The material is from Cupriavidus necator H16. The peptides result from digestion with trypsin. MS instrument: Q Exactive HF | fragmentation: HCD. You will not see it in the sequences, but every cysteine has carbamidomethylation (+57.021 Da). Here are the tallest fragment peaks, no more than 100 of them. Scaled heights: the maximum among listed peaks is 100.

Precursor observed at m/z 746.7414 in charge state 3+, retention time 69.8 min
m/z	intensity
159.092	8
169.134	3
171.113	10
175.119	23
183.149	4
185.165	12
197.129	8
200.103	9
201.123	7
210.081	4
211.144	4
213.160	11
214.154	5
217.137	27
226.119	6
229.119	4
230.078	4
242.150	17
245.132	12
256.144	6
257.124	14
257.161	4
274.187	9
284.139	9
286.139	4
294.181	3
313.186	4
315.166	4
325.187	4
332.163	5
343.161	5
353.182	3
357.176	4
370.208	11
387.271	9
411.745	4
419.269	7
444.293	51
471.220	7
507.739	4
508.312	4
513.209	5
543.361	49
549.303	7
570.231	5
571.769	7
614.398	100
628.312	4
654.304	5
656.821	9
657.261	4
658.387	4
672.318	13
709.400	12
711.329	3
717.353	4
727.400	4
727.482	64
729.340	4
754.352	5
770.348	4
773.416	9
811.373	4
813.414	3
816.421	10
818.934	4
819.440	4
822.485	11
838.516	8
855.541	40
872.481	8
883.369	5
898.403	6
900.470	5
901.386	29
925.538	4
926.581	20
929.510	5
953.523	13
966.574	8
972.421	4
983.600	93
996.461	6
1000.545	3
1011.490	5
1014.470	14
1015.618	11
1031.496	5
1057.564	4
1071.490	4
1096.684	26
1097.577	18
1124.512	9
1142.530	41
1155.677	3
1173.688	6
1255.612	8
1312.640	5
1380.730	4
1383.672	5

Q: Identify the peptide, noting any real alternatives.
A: MLSGPWGGDLQIGAQLAVGLVR (confidence 0.99)

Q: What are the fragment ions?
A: 175.119 y1, 274.187 y2, 387.271 y3, 444.293 y4, 543.361 y5, 614.398 y6, 727.482 y7, 855.541 y8, 926.581 y9, 983.600 y10, 1096.684 y11, 245.132 b2, 332.163 b3, 672.318 b6, 729.340 b7, 901.386 b9, 1014.470 b10, 1142.530 b11, 1255.612 b12, 1312.640 b13, 1383.672 b14, 257.161 y2-17, 838.516 y8-17, 966.574 y10-17, 654.304 b6-18, 711.329 b7-18, 883.369 b9-18, 996.461 b10-18, 1124.512 b11-18, 217.137 a2, 171.113 internal IG, 185.165 internal LV-28, 200.103 internal AQ, 201.123 internal LS, 213.160 internal LV, 214.154 internal LQ-28, 229.119 internal DL, 230.078 internal GGD, 242.150 internal LQ, 256.144 internal PW-28, 257.124 internal GAQ, 284.139 internal PW, 286.139 internal GDL, 313.186 internal AQL, 343.161 internal GGDL, 357.176 internal DLQ, 370.208 internal QIGA, 513.209 internal PWGGD, 159.092 immonium W
Further peaks fit a co-eluting peptide: GRVPAVEIMIGTPLVADLIFK (3+, m/z 747.10): 294.181 y2, 709.400 b7, 822.485 b8, 953.523 b9, 1015.618 y9, 1173.688 y11